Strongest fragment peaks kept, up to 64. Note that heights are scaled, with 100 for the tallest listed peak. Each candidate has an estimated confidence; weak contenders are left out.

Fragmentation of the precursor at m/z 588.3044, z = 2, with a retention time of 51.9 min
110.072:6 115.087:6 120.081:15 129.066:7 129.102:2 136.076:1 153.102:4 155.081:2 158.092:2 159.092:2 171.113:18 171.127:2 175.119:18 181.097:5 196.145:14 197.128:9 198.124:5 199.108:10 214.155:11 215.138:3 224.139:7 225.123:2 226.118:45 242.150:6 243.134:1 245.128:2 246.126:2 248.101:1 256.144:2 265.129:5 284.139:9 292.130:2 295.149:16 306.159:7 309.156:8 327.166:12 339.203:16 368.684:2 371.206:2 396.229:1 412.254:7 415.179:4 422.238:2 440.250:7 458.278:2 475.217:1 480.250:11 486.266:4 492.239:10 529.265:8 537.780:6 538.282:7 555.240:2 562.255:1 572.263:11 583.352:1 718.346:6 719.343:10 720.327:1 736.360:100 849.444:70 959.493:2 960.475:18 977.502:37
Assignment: PTQLFPWMR
Estimated confidence: 0.98
Other candidates: none
Mods: none; Mass error: -1.3 ppm; Share of listed intensity explained: 67%; Cleavages seen: 7 of 8; Order taken from the database: P1-T2
Assignments:
736.360 → y5
849.444 → y6
977.502 → y7
171.113 → a2
960.475 → y7-NH3
175.119 → y1
295.149 → y4^2
120.081 → F immonium
327.166 → b3
214.155 → int. QL-CO
572.263 → y4-NH3
492.239 → y3
199.108 → b2
284.139 → int. PW
309.156 → b3-H2O
440.250 → b4
412.254 → a4
306.159 → y2
242.150 → int. QL
181.097 → b2-H2O
415.179 → int. PWM
368.684 → y5^2
422.238 → b4-H2O
159.092 → W immonium
256.144 → int. PW-CO
158.092 → y1-NH3
245.128 → int. FP
475.217 → y3-NH3

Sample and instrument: Taxonomy: Homo sapiens. Precursor fragmentation: HCD.